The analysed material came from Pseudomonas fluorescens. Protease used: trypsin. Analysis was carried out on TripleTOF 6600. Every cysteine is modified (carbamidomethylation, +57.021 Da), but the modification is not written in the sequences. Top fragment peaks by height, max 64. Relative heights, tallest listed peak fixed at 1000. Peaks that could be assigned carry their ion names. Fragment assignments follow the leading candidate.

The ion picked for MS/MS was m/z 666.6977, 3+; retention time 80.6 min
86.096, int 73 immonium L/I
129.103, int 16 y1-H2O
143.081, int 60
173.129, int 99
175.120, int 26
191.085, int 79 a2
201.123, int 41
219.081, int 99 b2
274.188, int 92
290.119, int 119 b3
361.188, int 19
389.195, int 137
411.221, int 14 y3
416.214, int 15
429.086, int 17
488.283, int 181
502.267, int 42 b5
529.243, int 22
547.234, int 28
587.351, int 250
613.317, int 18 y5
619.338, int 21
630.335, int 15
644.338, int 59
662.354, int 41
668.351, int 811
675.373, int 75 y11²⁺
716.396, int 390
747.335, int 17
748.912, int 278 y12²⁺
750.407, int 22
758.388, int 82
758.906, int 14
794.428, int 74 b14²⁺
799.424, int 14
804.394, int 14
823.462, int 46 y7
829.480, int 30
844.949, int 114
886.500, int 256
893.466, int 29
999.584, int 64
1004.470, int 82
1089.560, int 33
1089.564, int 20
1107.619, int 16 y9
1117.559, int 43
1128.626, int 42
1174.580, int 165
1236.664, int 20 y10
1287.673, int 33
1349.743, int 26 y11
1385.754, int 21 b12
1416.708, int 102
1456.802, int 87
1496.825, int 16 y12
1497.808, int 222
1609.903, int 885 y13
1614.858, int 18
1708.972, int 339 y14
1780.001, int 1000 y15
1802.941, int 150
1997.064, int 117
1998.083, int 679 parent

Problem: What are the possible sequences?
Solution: SMAVIFIEQRPITTYTK (confidence 99%)

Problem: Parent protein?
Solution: Protein translocase subunit SecD (secD, A0A423NVN6), residues 363 to 379.